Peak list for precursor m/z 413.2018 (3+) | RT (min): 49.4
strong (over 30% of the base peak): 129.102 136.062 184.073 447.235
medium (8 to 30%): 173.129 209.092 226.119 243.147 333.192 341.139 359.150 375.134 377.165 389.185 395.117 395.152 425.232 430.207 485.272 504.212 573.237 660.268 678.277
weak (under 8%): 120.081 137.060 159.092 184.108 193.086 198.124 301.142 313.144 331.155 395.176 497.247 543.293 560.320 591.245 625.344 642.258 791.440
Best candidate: KEMDSSINKW (99%)
Mods: none | Formula: C53H84N14O18S | Precursor error: +2.2 ppm | Share of listed intensity explained: 26% | Cleavages seen: 6 of 9 | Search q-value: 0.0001 | Protein match: Serine/threonine/tyrosine-interacting-like protein 2 (STYXL2, Q5VZP5) | Residues: 929-938 | Precursor neutral mass: 1236.584 Da | Order not shown by the fragments: K1-M3, K9-W10
What each peak is: 333.19 = y2+; 447.24 = y3+; 560.32 = y4+; 389.19 = b3+; 504.21 = b4+; 591.25 = b5+; 678.28 = b6+; 430.21 = y3-NH3+; 543.29 = y4-NH3+; 573.24 = b5-H2O+; 660.27 = b6-H2O+; 159.09 = immonium W

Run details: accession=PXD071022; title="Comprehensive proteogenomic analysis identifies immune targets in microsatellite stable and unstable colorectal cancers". Derived from Homo sapiens. Conditions of this sample: material: primary tumor tissue (sigmoid colon); clinical group: colon adenocarcinoma; extract: HLA class I peptides (W6/32 immunoprecipitation). Undigested sample; no protease applied. Acquisition was done on Orbitrap Ascend.